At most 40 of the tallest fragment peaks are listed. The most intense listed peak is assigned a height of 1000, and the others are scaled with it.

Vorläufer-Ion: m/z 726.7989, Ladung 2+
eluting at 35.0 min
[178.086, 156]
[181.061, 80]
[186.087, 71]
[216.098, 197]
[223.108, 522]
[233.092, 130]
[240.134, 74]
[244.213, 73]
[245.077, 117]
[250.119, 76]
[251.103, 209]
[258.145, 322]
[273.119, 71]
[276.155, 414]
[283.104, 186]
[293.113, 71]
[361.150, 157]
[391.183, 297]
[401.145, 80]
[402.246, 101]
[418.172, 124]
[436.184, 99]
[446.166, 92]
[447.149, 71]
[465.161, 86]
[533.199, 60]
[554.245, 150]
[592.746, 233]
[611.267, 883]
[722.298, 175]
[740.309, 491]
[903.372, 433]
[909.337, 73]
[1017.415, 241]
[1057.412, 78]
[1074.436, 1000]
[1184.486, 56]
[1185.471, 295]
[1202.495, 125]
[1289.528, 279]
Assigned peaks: 276.155 is y2+ +EK | 391.183 is y3+ +D | 554.245 is y4+ +Y | 611.267 is y5+ +G | 740.309 is y6+ +E | 903.372 is y7+ +Y | 1017.415 is y8+ +N | 1074.436 is y9+ +G | 1202.495 is y10+ +Q | 1289.528 is y11+ +S | 251.103 is b2+ +YS | 436.184 is b4+ +QG | 258.145 is y2-H2O+ | 722.298 is y6-H2O+ | 1057.412 is y9-NH3+ | 1184.486 is y10-H2O+ | 1185.471 is y10-NH3+ | 592.746 is y10-H2O++ | 233.092 is b2-H2O+ | 361.150 is b3-H2O+ | 418.172 is b4-H2O+ | 533.199 is b5-NH3+ | 223.108 is a2+ | 186.087 is QG internal | 216.098 is SQ internal | 245.077 is DE internal | 273.119 is SQG internal | 293.113 is YE internal | 465.161 is EGYD internal
First choice: YSQGNYEGYDEK - confident
Mods: none
Molecular formula: C63H85N15O25
Explained intensity: 87%
Bond coverage: 10 of 11
Protein match: Alpha-actinin (EHI_178080, C4M561)
Precursor neutral mass: 1451.583 Da
Order taken from the database: E11-K12

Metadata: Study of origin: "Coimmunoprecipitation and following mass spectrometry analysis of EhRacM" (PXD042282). Material from Entamoeba histolytica HM-1:IMSS was analysed. Recorded for this sample: strain: HM-1:IMSS; material: trophozoites; genotype: empty vector (pEhEx-HA mock); treatment: DSP crosslinking; medium: BIS medium; extract: anti-HA co-immunoprecipitation eluate. Enzymatic digestion was performed using trypsin. Measurements were performed with Orbitrap Fusion Lumos as the instrument.